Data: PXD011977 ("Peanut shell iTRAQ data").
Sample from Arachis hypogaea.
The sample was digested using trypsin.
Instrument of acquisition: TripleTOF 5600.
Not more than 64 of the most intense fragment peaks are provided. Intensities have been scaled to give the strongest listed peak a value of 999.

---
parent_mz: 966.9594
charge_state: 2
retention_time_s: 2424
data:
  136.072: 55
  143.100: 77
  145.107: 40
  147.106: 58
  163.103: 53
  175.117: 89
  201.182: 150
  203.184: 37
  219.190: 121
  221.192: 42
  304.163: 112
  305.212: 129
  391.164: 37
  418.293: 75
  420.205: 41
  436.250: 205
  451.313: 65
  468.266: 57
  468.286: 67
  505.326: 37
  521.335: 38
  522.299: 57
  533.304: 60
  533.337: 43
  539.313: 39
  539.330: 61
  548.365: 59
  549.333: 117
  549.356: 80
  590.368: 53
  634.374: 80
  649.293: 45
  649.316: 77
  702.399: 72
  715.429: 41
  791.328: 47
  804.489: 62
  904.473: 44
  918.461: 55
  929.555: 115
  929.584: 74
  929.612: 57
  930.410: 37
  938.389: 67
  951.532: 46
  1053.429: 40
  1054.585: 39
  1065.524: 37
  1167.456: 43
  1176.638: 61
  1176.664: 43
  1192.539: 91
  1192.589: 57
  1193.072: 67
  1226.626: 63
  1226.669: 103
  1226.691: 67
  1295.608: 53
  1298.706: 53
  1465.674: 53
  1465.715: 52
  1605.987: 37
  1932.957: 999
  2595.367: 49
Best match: (+304.21)-YSSVYVFSFENMR (prob. 90%)
Chemical formula: C82[13C]7H129N20[15N]O25S; Bond coverage: 6 of 12; Measured neutral mass: 1931.904 Da
Annotated peaks:
* 175.117 = y1
* 420.205 = y3
* 930.410 = y7
* 1192.539 = y9
* 1465.674 = y12
* 904.473 = b5
* 305.212 = whole tag